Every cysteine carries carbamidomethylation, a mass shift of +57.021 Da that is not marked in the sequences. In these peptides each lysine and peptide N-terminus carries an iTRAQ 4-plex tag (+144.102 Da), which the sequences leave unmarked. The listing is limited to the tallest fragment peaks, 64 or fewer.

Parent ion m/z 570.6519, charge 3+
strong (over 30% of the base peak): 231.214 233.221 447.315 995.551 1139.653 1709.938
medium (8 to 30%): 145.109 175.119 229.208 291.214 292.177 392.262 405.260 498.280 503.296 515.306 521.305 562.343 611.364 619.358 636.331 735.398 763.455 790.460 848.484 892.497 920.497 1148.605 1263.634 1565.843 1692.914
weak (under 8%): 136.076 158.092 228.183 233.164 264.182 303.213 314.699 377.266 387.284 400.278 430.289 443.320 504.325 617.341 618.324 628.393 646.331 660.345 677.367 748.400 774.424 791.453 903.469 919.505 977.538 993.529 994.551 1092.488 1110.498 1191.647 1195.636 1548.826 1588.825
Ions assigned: y1 +R at 175.12, y2 +K at 447.32, y3 +D at 562.34, y4 +D at 677.37, y5 +I at 790.46, y6 +E at 919.51, y8 +LY at 1195.64, b2 +VR at 400.28, b3 +D at 515.31, b4 +L at 628.39, b4^2 at 314.70, b5 +Y at 791.45, b6 +E at 920.50, b8 +ID at 1148.61, b9 +D at 1263.63, y1-NH3 at 158.09, y2-NH3 at 430.29, y4-NH3 at 660.35, b3-NH3 at 498.28, b4-NH3 at 611.36, b5-NH3 at 774.42, b6-NH3 at 903.47, a5 at 763.46, a6 at 892.50, p at 1709.94, imm Y at 136.08, cleaved tag at 145.11
Proposed peptide: VRDLYEIDDKR
P(correct): 99%
Next best: none
Molecular formula: C69[13C]6H124N20[15N]2O23
Monoisotopic mass: 1708.9352 Da
Bonds covered: 9 of 10
Measured neutral mass: 1708.934 Da

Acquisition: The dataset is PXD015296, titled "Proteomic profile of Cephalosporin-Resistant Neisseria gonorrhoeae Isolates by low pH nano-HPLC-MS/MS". The sample was sourced from Neisseria gonorrhoeae. Conditions of this sample: material: cells; medium: GC agar; time: 20 h growth; extract: whole-cell lysate, tryptic peptides; itraq channels: reference strain ATCC 49226 (114) and three cephalosporin-resistant clinical isolates (115, 116, 117). Proteins were proteolysed with trypsin. Measurements were performed with Q Exactive as the instrument.